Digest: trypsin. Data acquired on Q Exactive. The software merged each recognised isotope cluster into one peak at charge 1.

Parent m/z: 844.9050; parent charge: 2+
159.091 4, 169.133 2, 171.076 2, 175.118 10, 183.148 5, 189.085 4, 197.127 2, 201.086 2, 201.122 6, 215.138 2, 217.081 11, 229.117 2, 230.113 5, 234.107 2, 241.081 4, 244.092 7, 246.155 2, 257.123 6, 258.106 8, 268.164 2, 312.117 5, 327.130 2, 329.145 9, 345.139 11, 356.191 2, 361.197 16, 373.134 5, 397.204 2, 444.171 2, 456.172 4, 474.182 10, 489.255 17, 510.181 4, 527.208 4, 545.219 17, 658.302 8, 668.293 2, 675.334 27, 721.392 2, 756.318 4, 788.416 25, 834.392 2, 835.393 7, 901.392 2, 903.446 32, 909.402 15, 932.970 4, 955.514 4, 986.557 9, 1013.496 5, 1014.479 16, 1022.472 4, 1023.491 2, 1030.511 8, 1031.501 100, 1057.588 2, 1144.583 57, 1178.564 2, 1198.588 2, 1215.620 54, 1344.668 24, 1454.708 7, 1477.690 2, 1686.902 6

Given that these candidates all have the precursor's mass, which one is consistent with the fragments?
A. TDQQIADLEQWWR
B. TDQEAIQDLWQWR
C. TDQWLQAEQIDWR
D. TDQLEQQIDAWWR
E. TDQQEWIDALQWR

Option B. How many b and y ions match? 7 for A, 17 for B, 5 for C, 5 for D and 8 for E.

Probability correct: 99%
What each peak is: 159.091 imm W, 175.118 y1, 189.085 a2, 201.086 int EA, 201.122 int DL-CO, 217.081 b2, 229.117 int DL, 230.113 int QE-CO, 244.092 int DQ, 258.106 int QE, 327.130 b3-H2O, 329.145 int QEA, 345.139 b3, 361.197 y2, 373.134 int DQE, 444.171 int DQEA, 456.172 b4-H2O, 474.182 b4, 489.255 y3, 527.208 b5-H2O, 545.219 b5, 658.302 b6, 675.334 y4, 788.416 y5, 901.392 b8, 903.446 y6, 1013.496 y7-H2O, 1014.479 b9, 1031.501 y7, 1144.583 y8, 1198.588 y9-NH3, 1215.620 y9, 1344.668 y10, 1454.708 y11-H2O